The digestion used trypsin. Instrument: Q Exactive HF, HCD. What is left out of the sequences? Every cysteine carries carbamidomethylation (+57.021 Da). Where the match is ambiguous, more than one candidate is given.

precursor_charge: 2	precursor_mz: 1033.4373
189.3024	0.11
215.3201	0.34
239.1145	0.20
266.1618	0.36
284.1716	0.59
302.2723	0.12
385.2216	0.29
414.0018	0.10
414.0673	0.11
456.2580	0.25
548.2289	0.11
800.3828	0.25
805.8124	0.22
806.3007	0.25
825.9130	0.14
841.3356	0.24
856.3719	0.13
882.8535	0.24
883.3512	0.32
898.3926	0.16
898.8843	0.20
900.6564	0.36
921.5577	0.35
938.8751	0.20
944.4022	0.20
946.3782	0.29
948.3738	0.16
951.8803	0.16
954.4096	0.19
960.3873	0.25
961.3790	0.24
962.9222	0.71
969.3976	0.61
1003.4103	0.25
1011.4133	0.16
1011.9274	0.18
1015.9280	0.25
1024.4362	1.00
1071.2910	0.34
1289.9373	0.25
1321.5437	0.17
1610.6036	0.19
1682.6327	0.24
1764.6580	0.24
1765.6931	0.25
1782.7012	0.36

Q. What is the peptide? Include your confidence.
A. (+26.02)-DEYERHNSYTCEATHK
Assignment confidence: 0.90

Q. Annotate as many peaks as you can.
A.
  1024.44 parent-H2O++
  962.92 y15++
  284.17 y2
  1782.70 b14
  266.16 y2-H2O
  883.35 b14-NH3++
  385.22 y3
  1765.69 b14-NH3
  456.26 y4
  960.39 b15++
  841.34 b13++
  882.85 b14-H2O++
  805.81 b12++
  239.11 int TH
  954.41 y15-NH3++
  1610.60 b12
  1321.54 b10
  898.39 y14++
  951.88 b15-NH3++
  856.37 b6

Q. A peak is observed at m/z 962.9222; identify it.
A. You are looking at y15++ at m/z 962.9222, which corresponds to the last 15 residues (EYERHNSYTCEATHK), charge 2+.

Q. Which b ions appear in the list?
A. b6, b10, b12, b13, b14 and b15.

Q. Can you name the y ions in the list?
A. y2, y3, y4, y14 and y15.

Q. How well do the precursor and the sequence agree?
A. The m/z calculates to 1033.4371, so the error is +0.2 ppm.